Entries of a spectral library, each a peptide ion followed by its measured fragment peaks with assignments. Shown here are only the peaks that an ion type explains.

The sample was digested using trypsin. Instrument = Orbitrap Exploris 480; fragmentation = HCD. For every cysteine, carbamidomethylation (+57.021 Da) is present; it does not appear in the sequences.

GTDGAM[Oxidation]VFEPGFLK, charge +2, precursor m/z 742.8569
120.081 = 316 Imm-F
129.102 = 199 y1-H2O
130.086 = 125 y1-NH3
141.066 = 110 b2-H2O
147.113 = 351 y1
159.076 = 103 b2
244.091 = 99 internal DGA
256.092 = 98 b3-H2O
260.196 = 181 y2
384.151 = 136 b5-H2O
391.128 = 107 internal DGAM[Oxidation]
531.189 = 93 b6-H2O
561.339 = 1000 y5
672.374 = 117 y6-H2O
690.381 = 275 y6
733.855 = 75 parent-H2O++
734.363 = 107 parent-H2O++ M+1
837.449 = 691 y7
936.519 = 471 y8
1019.555 = 145 y9-CH4SO
1083.554 = 244 y9
1154.596 = 84 y10
ID confidence: 99%

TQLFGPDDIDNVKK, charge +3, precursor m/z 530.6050
120.081 = 276 Imm-F
129.102 = 241 y1-H2O
130.086 = 79 y1-NH3
147.112 = 169 y1
212.103 = 82 b2-H2O
213.086 = 89 b2-NH3
230.113 = 460 b2
325.186 = 1000 b3-H2O
343.197 = 81 b3
522.272 = 114 y9++
550.781 = 189 y10++
603.343 = 141 y5
624.320 = 260 y11++
680.858 = 114 y12++
946.485 = 79 y8
1100.550 = 159 y10
ID confidence: 90%

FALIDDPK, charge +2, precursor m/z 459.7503
120.081 = 1000 Imm-F
129.102 = 251 y1-H2O
130.086 = 152 y1-NH3
147.113 = 511 y1
191.118 = 303 a2
219.112 = 262 b2
226.154 = 42 y2-H2O
244.165 = 542 y2
332.197 = 50 b3
342.179 = 132 y6-NH3++
359.194 = 121 y3
587.305 = 103 y5
700.386 = 229 y6
771.423 = 114 y7
ID confidence: 99%

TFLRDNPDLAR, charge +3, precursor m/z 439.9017
120.081 = 509 Imm-F
158.093 = 99 y1-NH3
175.119 = 362 y1
221.128 = 1000 a2
231.115 = 167 b2-H2O
246.156 = 95 y2
249.124 = 154 b2
359.239 = 333 y3
474.271 = 186 y4
535.290 = 130 y9++
571.323 = 137 y5
747.383 = 140 b6
ID confidence: 99%